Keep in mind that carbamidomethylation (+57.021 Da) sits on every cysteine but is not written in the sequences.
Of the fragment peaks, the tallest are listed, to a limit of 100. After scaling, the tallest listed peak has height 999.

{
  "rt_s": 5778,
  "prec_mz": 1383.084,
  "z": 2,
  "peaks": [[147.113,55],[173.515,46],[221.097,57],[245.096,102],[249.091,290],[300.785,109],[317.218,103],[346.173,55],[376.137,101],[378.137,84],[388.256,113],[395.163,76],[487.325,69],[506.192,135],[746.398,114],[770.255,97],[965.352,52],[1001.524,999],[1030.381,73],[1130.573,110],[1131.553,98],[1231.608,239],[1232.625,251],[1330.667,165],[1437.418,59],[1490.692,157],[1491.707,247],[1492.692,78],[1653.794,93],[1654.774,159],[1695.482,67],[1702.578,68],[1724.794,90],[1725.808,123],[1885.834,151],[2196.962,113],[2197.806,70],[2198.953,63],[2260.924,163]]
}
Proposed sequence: M[Oxidation]TEQPM[Oxidation]MCAYCVTEPSAGSDVAGIK (confidence 55%) / M[Oxidation]TEQPMM[Oxidation]CAYCVTEPSAGSDVAGIK (confidence 40%)
Positional isomers that this scan does not fully resolve.
Protein's organism: Rattus norvegicus
Explained peaks for the first candidate: 1001.52 y11+ | 249.09 b2+ | 1491.71 y15+ isotope | 1231.61 y13+ | 1330.67 y14+ | 1490.69 y15+ | 506.19 b4+ | 1725.81 y17+ isotope | 746.40 y8+ | 388.26 y4+ | 1130.57 y12+ | 317.22 y3+ | 245.10 internal PM[Oxidation] | 376.14 internal PM[Oxidation]M | 1653.79 y16+ | 1724.79 y17+ | 378.14 b3+ | 487.33 y5+ | 221.10 a2+ | 147.11 y1+

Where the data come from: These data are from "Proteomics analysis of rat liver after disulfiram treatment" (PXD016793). Sample source (organism): Rattus norvegicus. The protease here was trypsin. Instrument: Q Exactive (fragmentation by HCD).